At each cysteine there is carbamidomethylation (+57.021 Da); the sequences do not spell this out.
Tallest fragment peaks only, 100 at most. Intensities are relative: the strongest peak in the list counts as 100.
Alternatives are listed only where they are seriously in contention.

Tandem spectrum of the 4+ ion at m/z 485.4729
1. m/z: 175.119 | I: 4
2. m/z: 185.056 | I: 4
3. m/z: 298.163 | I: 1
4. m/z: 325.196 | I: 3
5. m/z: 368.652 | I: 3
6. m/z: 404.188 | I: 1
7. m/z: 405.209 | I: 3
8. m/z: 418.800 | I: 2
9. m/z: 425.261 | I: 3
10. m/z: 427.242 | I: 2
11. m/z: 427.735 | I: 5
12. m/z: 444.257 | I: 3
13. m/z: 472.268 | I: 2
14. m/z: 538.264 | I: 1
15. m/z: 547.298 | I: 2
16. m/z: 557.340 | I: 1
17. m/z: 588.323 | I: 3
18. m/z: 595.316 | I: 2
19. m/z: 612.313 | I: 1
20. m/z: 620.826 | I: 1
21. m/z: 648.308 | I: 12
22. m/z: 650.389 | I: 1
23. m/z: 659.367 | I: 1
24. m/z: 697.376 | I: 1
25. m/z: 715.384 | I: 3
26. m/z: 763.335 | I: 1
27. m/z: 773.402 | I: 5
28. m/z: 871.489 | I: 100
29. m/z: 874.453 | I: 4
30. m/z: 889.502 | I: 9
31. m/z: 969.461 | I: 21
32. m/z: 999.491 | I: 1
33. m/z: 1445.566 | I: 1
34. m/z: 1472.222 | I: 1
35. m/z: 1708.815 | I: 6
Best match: DDPGNSHENVTNAYHLR
Confidence: 90%
Alternative assignments: nothing close
Modifications: none | Molecular formula: C80H119N27O30 | Calculated mass: 1937.8616 Da | Precursor error: +0.5 ppm | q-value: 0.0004 | Neutral mass: 1937.862 Da
Identified fragments:
  175.119 y_1
  425.261 y_3
  588.323 y_4
  659.367 y_5
  773.402 y_6
  874.453 y_7
  1708.815 y_15

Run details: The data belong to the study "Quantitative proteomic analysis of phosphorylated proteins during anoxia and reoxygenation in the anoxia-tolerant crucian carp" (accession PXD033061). The sample is from Carassius carassius. Conditions of this sample: material: brain; extract: phosphopeptides (TiO2 enrichment). Protease: trypsin. The instrument in this experiment was Q Exactive.